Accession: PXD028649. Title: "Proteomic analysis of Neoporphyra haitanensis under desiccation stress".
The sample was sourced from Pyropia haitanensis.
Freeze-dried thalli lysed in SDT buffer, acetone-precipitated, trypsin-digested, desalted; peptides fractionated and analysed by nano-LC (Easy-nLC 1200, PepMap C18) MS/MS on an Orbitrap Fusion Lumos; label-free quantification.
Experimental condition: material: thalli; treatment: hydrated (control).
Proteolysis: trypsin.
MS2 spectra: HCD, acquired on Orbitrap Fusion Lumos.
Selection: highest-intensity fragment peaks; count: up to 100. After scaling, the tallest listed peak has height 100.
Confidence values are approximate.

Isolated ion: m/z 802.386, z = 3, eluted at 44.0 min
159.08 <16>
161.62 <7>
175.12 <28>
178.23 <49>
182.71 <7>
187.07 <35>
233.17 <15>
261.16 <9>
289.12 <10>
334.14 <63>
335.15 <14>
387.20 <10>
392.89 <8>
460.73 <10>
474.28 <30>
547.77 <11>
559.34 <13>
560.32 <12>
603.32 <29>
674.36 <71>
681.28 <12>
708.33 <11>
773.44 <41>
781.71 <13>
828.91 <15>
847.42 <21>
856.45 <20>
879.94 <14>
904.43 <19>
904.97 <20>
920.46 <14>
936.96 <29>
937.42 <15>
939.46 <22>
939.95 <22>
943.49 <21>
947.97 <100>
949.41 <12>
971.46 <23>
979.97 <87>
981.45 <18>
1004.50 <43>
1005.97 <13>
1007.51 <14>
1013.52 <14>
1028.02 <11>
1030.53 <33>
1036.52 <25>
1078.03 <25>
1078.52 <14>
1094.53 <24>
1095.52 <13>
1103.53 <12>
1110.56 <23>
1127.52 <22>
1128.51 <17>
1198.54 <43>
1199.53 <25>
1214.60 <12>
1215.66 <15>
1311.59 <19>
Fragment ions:
ion	m/z
a2	159.08
y1	175.12
b2	187.07
b3	334.14
y8^2	460.73
y4	474.28
y10^2	547.77
y5	603.32
y6	674.36
y13^2	708.33
y7	773.44
y15^2	828.91
y8	920.46
y9-CH4SO	943.49
y18-CH4SO^2	947.97
y18-NH3^2	971.46
y18^2	979.97
y19-CH4SO^2	1004.50
y9	1007.51
y10-CH4SO	1030.53
y19^2	1036.52
y10	1094.53
b11	1198.54
Proposed sequence: GEFLSNTQLDALSSM(ox)VAEGNKR + a sodium ion in place of a proton (+21.982 Da) (site open) (fairly confident)
Precursor neutral mass: 2404.136 Da